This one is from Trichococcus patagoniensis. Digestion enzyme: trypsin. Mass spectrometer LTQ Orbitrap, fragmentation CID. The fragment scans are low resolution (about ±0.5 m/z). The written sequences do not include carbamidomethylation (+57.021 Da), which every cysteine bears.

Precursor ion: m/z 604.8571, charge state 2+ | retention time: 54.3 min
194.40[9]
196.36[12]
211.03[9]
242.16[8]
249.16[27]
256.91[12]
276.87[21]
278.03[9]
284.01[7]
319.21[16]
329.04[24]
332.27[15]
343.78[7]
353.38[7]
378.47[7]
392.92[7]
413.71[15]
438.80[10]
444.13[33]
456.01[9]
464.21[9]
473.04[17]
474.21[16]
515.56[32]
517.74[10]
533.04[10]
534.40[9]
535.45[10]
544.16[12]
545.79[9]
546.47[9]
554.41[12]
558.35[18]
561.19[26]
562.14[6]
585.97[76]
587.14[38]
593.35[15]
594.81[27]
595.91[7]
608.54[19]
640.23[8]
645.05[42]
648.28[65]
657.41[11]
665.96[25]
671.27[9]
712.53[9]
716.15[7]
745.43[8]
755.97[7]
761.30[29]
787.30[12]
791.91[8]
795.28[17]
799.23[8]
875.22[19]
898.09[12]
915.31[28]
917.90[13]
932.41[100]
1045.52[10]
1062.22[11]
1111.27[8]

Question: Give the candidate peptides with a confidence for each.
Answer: YLGNIIAAVFK [high]

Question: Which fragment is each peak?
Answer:
392.92	y3
464.21	y4
648.28	y6
761.30	y7
875.22	y8
932.41	y9
1045.52	y10
276.87	b2
561.19	b5
745.43	b7
915.31	b9
544.16	b5-NH3
799.23	b8-NH3
249.16	a2
562.14	b5+i

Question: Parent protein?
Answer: DNA-directed RNA polymerase subunit beta' (rpoC, A0A2T5IJC0), residues 619 to 629.

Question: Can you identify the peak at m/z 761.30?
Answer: Peak at m/z 761.30, assigned y7: the last 7 residues (IIAAVFK), charge 1+.